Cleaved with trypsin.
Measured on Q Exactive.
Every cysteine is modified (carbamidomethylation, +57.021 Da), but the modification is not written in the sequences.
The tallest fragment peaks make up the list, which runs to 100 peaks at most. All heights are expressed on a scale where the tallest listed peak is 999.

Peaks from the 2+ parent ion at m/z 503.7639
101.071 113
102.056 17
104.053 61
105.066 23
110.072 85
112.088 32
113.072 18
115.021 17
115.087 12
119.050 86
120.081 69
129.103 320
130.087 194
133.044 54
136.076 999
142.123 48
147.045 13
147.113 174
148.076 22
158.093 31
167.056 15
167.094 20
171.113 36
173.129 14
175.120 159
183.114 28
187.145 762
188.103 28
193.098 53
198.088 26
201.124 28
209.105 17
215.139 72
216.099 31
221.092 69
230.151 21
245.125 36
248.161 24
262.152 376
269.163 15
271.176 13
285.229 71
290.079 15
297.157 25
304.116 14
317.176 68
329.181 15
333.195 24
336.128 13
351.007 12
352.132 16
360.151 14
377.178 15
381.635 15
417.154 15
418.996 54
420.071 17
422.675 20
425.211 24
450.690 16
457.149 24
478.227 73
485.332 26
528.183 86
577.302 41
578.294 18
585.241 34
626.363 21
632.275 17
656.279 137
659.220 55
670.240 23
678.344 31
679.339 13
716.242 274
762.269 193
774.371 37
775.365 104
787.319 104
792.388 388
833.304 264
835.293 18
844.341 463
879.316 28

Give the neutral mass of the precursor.
1005.513 Da, the result of (m/z minus 1.00728) times 2.

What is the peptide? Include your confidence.
TINTVTDSR
Probability: 0.99

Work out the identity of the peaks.
187.145 → a2
792.388 → y7
262.152 → y2
175.120 → y1
775.365 → y7-NH3
478.227 → y4
215.139 → b2
577.302 → y5
774.371 → y7-H2O
245.125 → y2-NH3
112.088 → imm. R-NH3
158.093 → y1-NH3
678.344 → y6
377.178 → y3
329.181 → b3
360.151 → y3-NH3
304.116 → internal TDS